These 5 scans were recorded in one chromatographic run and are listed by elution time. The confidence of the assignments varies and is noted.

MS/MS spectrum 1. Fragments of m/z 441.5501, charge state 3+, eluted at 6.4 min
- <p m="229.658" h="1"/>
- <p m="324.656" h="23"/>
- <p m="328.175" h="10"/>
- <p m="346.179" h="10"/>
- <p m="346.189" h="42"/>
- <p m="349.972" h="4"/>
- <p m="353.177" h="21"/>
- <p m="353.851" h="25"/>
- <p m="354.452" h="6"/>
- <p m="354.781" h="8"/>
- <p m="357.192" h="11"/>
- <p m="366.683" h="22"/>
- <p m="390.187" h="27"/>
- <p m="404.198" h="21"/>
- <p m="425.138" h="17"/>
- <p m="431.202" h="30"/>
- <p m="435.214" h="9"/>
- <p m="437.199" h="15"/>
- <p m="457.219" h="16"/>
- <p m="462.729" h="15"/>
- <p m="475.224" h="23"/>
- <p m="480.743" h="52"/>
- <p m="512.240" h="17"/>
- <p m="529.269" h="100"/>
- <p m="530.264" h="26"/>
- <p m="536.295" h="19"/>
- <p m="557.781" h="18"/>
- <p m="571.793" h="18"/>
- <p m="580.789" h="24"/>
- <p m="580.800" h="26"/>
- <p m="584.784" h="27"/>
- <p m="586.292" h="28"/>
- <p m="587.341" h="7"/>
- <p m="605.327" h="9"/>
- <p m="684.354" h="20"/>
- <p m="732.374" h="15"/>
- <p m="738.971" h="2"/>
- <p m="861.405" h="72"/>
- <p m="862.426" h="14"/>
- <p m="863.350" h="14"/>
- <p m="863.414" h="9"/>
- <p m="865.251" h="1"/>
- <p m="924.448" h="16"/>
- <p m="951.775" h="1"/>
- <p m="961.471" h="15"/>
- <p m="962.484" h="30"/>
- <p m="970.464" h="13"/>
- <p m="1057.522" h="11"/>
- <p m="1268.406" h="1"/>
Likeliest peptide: YTPVEEKENGR selected as M+1
Match confidence: 99%
Elemental formula: C56H88N16O21 | Theoretical neutral mass: 1320.6310 Da | Neutral mass: 1321.628 Da (M+1 peak)
Ion assignments:
y3: 346.179
y9+++: 353.177
y6++: 366.683
y7++: 431.202
prec-H2O+++: 435.214
y4-H2O: 457.219
y4: 475.224
y8++: 480.743
y9++: 529.269
y5-NH3: 586.292
y6: 732.374
y7: 861.405
y9: 1057.522

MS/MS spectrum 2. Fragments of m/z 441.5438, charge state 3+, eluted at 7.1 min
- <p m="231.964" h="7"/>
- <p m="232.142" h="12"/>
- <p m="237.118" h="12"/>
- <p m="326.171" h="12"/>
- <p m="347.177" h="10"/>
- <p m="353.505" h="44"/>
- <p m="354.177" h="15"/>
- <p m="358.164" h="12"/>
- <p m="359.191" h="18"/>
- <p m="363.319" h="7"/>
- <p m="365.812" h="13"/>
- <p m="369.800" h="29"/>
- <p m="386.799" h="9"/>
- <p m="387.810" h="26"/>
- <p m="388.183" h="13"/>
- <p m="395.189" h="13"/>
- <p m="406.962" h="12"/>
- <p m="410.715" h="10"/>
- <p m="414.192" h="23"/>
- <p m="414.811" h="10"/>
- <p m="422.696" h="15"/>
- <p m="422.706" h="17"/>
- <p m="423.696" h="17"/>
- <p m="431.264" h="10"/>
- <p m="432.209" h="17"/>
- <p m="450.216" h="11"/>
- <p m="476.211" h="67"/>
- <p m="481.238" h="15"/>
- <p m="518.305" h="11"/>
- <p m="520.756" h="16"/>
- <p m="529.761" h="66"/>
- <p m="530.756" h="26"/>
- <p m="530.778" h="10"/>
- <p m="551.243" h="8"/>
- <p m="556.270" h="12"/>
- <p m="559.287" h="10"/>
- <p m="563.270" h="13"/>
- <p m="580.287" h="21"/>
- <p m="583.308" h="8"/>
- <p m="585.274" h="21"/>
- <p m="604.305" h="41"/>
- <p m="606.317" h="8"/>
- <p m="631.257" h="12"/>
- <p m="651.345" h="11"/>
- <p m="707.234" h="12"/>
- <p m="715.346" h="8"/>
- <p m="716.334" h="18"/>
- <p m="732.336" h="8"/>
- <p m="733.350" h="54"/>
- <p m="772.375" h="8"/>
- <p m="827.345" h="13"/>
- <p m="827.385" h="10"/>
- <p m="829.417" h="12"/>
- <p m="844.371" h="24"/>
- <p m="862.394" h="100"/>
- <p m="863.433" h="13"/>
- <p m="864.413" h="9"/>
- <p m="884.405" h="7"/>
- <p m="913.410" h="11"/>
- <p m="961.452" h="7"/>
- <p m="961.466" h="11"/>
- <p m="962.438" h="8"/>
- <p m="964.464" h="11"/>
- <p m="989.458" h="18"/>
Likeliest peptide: YTPVEEKEN(deam)GR
Match confidence: 95%
Elemental formula: C56H87N15O22 | Theoretical neutral mass: 1321.6150 Da | Mass error: -4.1 ppm | Neutral mass: 1321.610 Da
Ion assignments:
y2: 232.142
PVE internal: 326.171
VEE internal: 358.164
y7-H2O++: 422.696
y4: 476.211
y8++: 481.238
y9-H2O++: 520.756
y9++: 529.761
y10++: 580.287
PVEEK internal: 583.308
y5: 604.305
y6-H2O: 715.346
y6: 733.350
b7-H2O: 829.417
y7: 862.394
y8: 961.452

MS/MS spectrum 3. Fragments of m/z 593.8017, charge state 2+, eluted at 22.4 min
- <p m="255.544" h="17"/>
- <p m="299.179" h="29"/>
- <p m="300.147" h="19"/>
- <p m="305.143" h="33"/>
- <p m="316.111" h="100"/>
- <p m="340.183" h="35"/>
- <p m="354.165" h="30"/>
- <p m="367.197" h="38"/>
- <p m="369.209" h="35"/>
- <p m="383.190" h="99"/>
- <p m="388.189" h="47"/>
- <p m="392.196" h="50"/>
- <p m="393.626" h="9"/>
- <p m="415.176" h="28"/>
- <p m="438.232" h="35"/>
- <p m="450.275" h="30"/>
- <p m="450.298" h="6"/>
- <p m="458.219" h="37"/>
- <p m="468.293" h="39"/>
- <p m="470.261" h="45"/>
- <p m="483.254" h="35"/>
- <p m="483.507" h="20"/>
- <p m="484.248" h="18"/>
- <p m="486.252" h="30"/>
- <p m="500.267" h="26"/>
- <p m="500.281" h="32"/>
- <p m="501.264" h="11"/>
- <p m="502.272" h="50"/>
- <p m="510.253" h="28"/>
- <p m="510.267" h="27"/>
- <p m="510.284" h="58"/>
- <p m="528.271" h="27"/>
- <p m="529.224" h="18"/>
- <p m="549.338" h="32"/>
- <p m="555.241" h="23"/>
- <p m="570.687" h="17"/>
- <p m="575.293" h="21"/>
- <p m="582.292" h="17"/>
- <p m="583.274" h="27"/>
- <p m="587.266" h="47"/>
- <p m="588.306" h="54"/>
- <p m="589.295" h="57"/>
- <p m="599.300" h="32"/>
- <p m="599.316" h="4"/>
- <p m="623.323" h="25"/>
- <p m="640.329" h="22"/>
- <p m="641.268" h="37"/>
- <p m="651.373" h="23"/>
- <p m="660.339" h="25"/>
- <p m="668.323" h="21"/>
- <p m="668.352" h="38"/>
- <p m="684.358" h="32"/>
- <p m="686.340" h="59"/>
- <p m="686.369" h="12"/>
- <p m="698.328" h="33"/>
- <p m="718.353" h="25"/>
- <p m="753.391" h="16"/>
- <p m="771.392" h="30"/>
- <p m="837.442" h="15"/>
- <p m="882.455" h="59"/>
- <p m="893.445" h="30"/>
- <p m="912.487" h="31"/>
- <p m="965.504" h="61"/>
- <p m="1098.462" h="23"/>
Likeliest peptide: VAEDIASPVTAN
Match confidence: 75%
Alternatives: something unlisted, probability 25%
Neutral mass: 1185.589 Da
Ion assignments:
y3: 305.143
AED internal: 316.111
b4: 415.176
y5-H2O: 483.254
y5-NH3: 484.248
a5: 500.267
y5: 501.264
b5-H2O: 510.253
b5: 528.271
y6: 588.306
b6: 599.300
b7-H2O: 668.323
b7: 686.340
b9: 882.455
b10-H2O: 965.504

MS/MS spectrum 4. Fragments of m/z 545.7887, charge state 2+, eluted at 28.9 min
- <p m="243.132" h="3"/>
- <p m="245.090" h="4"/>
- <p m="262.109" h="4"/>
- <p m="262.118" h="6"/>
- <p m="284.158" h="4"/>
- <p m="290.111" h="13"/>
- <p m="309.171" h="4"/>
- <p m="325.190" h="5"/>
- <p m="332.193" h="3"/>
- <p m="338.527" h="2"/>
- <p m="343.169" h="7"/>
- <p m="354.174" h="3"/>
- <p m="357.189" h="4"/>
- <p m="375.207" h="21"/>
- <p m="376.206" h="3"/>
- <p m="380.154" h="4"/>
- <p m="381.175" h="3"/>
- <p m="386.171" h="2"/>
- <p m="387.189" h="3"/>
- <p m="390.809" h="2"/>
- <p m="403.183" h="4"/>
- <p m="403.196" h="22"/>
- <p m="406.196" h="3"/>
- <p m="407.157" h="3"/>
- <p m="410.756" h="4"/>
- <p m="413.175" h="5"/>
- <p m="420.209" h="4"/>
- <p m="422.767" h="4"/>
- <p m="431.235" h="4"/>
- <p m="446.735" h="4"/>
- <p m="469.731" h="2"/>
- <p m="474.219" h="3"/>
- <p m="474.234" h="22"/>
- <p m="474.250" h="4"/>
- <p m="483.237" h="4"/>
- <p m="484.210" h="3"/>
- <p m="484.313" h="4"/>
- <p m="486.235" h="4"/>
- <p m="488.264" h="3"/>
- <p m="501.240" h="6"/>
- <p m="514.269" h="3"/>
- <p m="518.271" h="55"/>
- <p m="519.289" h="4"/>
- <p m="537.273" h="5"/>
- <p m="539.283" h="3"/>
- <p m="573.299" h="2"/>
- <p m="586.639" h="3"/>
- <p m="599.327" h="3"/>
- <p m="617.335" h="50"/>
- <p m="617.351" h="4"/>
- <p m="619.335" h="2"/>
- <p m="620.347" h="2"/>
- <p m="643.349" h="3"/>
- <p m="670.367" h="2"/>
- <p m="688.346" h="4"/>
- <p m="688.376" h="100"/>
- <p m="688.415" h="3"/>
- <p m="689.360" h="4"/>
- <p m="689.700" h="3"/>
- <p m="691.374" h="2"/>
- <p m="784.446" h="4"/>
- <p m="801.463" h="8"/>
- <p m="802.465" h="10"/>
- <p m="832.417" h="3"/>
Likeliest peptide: (fo)-NFIAVSAANR
Match confidence: 90%
Elemental formula: C47H75N15O15 | Theoretical neutral mass: 1089.5567 Da | Mass error: +5.6 ppm | Neutral mass: 1089.563 Da
Ion assignments:
a2: 262.118
b2: 290.111
y6++: 309.171
y3-NH3: 343.169
a3: 375.207
b3-NH3: 386.171
b3: 403.196
y4: 431.235
b4: 474.234
y5-NH3: 501.240
y5: 518.271
prec-NH3++: 537.273
b5: 573.299
y6-H2O: 599.327
y6: 617.335
y7-H2O: 670.367
y7: 688.376
y8: 801.463

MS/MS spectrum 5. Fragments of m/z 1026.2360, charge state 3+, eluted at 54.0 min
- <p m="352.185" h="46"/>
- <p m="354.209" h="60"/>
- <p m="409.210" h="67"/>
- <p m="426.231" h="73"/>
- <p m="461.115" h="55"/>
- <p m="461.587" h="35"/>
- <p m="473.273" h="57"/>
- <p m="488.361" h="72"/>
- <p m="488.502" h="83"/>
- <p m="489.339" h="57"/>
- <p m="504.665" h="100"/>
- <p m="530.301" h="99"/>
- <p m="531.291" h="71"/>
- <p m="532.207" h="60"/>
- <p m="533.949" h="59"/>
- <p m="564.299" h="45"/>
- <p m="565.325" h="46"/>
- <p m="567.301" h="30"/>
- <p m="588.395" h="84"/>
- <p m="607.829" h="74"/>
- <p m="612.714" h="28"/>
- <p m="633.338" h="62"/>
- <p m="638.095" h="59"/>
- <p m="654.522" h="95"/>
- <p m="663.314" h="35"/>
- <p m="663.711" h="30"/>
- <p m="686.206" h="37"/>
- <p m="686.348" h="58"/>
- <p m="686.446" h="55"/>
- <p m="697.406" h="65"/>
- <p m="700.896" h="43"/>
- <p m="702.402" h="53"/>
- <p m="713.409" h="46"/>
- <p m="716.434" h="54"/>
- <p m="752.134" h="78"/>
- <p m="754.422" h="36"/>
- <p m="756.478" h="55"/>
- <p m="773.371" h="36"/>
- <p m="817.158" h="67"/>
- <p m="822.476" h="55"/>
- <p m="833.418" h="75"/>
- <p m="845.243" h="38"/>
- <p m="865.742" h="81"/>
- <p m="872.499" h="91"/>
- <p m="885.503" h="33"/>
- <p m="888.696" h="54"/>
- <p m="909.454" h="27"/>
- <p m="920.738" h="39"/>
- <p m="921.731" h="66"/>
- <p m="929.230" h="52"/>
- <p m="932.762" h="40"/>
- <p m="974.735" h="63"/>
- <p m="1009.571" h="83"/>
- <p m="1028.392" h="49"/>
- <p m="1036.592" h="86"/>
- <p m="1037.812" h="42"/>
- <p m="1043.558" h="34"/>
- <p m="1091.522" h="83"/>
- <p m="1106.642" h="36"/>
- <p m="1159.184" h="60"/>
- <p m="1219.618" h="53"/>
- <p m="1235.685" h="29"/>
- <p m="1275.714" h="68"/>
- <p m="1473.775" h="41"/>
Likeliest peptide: (fo)-IAIFGATGQTGLTTLAQAVQAGYEVTVLVR
Match confidence: 40%
Alternatives: something unlisted, probability 60%
Neutral mass: 3075.686 Da
Ion assignments:
b4: 473.273
b5: 530.301
y6: 686.446
y20-NH3++: 1036.592
y10: 1106.642
b15: 1473.775

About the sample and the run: The digestion used trypsin. Data acquired on timsTOF SCP.